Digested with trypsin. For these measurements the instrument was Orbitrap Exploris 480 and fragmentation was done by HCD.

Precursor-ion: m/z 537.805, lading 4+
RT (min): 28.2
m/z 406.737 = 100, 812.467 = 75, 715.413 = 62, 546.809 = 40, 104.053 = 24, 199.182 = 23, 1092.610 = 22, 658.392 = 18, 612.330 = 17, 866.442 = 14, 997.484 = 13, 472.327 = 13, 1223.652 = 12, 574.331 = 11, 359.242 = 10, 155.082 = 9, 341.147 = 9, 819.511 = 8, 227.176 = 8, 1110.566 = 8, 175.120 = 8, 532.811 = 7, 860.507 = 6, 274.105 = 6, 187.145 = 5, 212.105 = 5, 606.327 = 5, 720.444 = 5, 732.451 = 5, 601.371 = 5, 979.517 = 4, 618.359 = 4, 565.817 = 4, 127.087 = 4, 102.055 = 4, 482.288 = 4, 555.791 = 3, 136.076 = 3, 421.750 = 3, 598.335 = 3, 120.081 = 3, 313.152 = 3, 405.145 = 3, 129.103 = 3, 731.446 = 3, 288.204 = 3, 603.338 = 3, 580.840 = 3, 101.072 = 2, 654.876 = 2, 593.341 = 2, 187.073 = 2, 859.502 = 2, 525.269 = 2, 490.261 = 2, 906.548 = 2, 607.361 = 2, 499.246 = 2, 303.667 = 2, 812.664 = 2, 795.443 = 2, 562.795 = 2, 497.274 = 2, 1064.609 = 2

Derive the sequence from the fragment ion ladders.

For the precursor at m/z 537.805 in charge state 4+, the neutral mass is 2147.191 Da.

The y-ion series, read from the C-terminus, with a start of 19.018 (water plus a proton):
y1 175.120: +156.102 = R
y2 288.204: +113.084 = L/I
y3 359.242: +71.038 = A
y4 472.327: +113.085 = L/I
y5 601.371: +129.044 = E
y6 658.392: +57.021 = G
y7 715.413: +57.021 = G
y8 812.467: +97.054 = P
The last y ion falls 1335.73 short of MH+, which corresponds to a gap, left open

b series, N-terminal residue first, counted from a proton (1.007):
b2 227.176: +226.169 = perhaps L/I + L/I
b ion 607.361: +380.185 = a gap, left open
b ion 720.444: +113.083 = L/I
b ion 819.511: +99.067 = V
b ion 906.548: +87.037 = S
b ion 1092.610: +186.062 = a gap consistent with W, or A + D, or E + G
b ion 1223.652: +131.042 = M

b 1223.652 plus y 812.467 differs from the neutral mass plus two protons by 113.09 = L/I

What the steps support is <226.169><380.185>LVS<186.062>MLPGGELALR; they leave the rest open. L is written for L/I.

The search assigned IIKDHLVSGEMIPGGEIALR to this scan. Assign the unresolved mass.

Gap 226.169 -> II (226.168)
Gap 380.185 -> KDH (380.181)
Gap 186.062 -> GE (186.064)
Calculated mass 2147.177 Da; observed 2147.191 Da.

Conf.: 0.99
Fragment annotation:
E immonium: 102.06
M immonium: 104.05
internal-PG-CO: 127.09
internal-PG: 155.08
y1: 175.12
internal-GE: 187.07
a2: 199.18
internal-PGG: 212.11
b2: 227.18
internal-SGE: 274.11
y2: 288.20
internal-PGGE: 341.15
y3: 359.24
internal-SGEM: 405.15
y8 2+: 406.74
y4: 472.33
b9 2+: 482.29
internal-PGGEIA: 525.27
b10 2+: 546.81
y5: 601.37
b5: 607.36
b11 2+: 612.33
y6: 658.39
y7: 715.41
b6: 720.44
y8-NH3: 795.44
y8: 812.47
b7: 819.51
b8: 906.55
a10: 1064.61
b10: 1092.61
b11: 1223.65